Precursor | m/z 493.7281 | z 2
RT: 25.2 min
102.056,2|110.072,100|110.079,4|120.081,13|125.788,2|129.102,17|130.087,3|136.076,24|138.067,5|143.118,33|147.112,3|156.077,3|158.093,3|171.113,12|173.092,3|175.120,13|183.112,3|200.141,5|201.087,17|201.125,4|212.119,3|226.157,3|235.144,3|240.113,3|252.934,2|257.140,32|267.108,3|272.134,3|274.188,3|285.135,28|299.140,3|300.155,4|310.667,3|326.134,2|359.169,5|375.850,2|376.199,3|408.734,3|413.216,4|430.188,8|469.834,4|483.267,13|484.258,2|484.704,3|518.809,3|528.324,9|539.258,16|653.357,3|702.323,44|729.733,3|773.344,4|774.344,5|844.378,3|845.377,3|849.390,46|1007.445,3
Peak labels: 175.12 y1 +R, 376.20 y3 +SN, 539.26 y4 +Y, 702.32 y5 +Y, 849.39 y6 +F, 285.14 b2 +HF, 158.09 y1-NH3, 272.13 y2-NH3, 359.17 y3-NH3, 430.19 b3-H2O, 257.14 a2, 110.07 imm. H, 120.08 imm. F, 136.08 imm. Y
Hits:
* HFYYSNR, probability 0.99
Elemental formula: C46H59N13O12
Calculated monoisotopic mass: 985.4406 Da
Error: +1.0 ppm
Explained intensity: 61%
Bond coverage: 5 of 6
Taxon: Homo sapiens
Neutral mass: 985.442 Da
Residues the ladder does not order: S5-N6

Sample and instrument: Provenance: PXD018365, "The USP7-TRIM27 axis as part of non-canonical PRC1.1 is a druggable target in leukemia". The sample was prepared from Homo sapiens. Sample details: strain: K562; genotype: expressing GFP-RING1B; treatment: vehicle (DMSO); extract: GFP-Trap pull-down. Protein cleavage by trypsin. Which instrument and fragmentation? Q Exactive and HCD.